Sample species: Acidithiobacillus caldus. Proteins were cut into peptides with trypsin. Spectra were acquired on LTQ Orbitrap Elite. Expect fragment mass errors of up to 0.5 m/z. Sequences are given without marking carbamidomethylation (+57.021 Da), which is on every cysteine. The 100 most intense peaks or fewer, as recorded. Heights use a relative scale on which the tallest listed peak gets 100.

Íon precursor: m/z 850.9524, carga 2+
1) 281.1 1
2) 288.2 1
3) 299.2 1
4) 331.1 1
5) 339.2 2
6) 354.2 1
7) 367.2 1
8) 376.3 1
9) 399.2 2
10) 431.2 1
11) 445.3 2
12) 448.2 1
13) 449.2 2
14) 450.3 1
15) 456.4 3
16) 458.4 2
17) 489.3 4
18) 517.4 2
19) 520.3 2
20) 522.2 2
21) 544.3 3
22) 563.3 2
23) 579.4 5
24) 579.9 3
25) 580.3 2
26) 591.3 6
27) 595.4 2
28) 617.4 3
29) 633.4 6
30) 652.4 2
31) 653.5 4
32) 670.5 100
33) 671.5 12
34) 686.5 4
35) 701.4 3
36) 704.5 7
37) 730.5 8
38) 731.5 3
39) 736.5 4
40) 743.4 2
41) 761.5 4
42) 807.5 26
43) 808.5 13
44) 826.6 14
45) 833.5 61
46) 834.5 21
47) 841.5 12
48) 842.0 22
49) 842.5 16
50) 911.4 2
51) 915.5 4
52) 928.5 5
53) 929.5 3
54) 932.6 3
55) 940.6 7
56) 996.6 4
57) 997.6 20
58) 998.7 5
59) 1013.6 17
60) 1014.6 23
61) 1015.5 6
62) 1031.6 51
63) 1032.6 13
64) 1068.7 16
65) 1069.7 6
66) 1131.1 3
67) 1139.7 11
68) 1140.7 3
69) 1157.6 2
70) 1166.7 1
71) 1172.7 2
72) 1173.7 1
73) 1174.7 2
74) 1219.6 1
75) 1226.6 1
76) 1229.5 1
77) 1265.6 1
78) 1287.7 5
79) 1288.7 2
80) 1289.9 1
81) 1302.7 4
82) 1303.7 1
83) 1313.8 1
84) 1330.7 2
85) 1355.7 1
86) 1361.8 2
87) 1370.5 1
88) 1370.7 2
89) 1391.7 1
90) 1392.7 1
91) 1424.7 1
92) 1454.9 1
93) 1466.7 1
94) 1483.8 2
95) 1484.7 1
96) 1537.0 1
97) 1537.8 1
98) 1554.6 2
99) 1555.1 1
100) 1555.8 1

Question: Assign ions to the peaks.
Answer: 399.2 is b4, 445.3 is y4, 544.3 is b5-H2O, 633.4 is b6, 652.4 is y6-H2O, 653.5 is y6-NH3, 670.5 is y6, 671.5 is y6 M+1, 686.5 is b7-H2O, 704.5 is b7, 743.4 is b8-H2O, 761.5 is b8, 826.6 is y8, 842.0 is p-H2O^2+, 915.5 is b10-NH3, 932.6 is b10, 940.6 is y9, 997.6 is y10, 998.7 is y10 M+1, 1013.6 is b11-H2O, 1014.6 is b11-NH3, 1015.5 is b11-NH3 M+1, 1031.6 is b11, 1032.6 is b11 M+1, 1068.7 is y11, 1069.7 is y11 M+1, 1139.7 is y12, 1140.7 is y12 M+1, 1302.7 is y13, 1303.7 is y13 M+1, 1483.8 is b15, 1484.7 is b15 M+1

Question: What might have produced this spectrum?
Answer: {"LGLDYAAGNGVPQNLAK": "99%"}

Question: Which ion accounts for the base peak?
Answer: m/z: 670.5 | Ion: y6 | Description: the last 6 residues (PQNLAK), charge 1+

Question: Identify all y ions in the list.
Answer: y4, y6, y8, y9, y10, y11, y12 and y13.

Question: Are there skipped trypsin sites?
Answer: Zero.

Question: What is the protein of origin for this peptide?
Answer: Sel1 repeat family protein (BAE27_10390, A0A1E7YL82), residues 58 to 74.